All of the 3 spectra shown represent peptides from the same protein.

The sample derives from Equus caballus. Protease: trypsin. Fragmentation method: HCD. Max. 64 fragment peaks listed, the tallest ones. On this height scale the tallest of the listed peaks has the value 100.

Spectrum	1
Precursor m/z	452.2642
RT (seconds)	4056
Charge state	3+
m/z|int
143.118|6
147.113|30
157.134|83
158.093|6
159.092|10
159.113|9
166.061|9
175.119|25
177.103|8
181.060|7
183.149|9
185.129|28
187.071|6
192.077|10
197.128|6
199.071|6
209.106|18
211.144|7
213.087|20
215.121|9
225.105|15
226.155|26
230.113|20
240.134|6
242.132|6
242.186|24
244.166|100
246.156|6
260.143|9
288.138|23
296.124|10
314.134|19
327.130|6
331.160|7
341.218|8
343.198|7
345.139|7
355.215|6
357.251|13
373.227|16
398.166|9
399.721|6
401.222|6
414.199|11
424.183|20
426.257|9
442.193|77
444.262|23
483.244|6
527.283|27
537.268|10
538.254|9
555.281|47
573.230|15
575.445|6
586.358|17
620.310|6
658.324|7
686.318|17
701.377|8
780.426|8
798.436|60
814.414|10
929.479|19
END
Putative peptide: LAIKMPDTQIPK
How sure: 99%
Matched peaks: {"244.166": "y2", "157.134": "a2", "442.193": "internal-PDTQ", "798.436": "y7", "555.281": "internal-PDTQI", "147.113": "y1", "185.129": "b2", "226.155": "y2-H2O", "444.262": "internal-AIKM", "314.134": "internal-PDT", "929.479": "y8", "586.358": "y5", "373.227": "internal-IKM", "357.251": "y3", "296.124": "internal-PDT-H2O", "701.377": "y6", "780.426": "y7-H2O", "343.198": "internal-TQI", "345.139": "internal-DTQ", "399.721": "y7 2+", "327.130": "internal-DTQ-H2O"}

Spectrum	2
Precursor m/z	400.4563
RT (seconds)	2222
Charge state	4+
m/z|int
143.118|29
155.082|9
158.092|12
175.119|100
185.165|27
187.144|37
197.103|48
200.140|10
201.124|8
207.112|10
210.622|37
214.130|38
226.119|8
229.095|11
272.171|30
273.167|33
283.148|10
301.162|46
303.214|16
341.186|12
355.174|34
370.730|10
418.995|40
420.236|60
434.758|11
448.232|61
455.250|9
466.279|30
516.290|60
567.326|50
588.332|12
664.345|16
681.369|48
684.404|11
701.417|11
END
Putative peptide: GRSFENNLNTYKR
How sure: 99%
Matched peaks: {"175.119": "y1", "448.232": "b4", "420.236": "a4", "567.326": "y4", "681.369": "y5", "197.103": "b2-NH3", "301.162": "b3", "214.130": "b2", "273.167": "a3", "466.279": "y3", "303.214": "y2", "664.345": "y5-NH3", "158.092": "y1-NH3", "341.186": "y5 2+", "229.095": "internal-NN", "283.148": "b3-H2O"}

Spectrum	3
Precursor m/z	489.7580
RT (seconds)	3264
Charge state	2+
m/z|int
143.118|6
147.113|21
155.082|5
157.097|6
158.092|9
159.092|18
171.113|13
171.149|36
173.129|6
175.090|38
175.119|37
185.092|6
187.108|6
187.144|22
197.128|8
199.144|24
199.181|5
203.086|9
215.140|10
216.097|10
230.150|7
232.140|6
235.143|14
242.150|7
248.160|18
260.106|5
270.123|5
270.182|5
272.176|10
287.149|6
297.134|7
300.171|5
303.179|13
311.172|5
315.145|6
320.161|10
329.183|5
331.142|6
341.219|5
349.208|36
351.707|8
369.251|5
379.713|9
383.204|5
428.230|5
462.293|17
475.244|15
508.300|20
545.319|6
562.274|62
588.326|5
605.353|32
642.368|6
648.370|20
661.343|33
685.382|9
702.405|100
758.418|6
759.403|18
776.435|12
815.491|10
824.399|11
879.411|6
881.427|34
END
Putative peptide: AMQWITTK
How sure: 99%
Matched peaks: {"175.090": "a2", "349.208": "y3", "147.113": "y1", "648.370": "y5", "159.092": "imm W", "759.403": "y6-NH3", "248.160": "y2", "462.293": "y4", "776.435": "y6", "379.713": "y6-H2O 2+", "203.086": "b2", "230.150": "y2-H2O", "758.418": "y6-H2O", "331.142": "b3", "428.230": "internal-QWI"}
Probable co-eluting peptide: VGYVSGWGR, 2+, precursor 490.75. Ions: b2 157.097, y1 175.119, y2 232.140, b3 320.161, y4 475.244, y5 562.274, y6 661.343, y8 881.427

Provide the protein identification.
ATP-dependent 6-phosphofructokinase (PFKP, A0A5F5PZA2).

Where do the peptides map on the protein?
GRSFENNLNTYKR (445-457), LAIKMPDTQIPK (458-469), AMQWITTK (754-761).

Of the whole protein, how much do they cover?
33 of 851 residues; coverage 4%.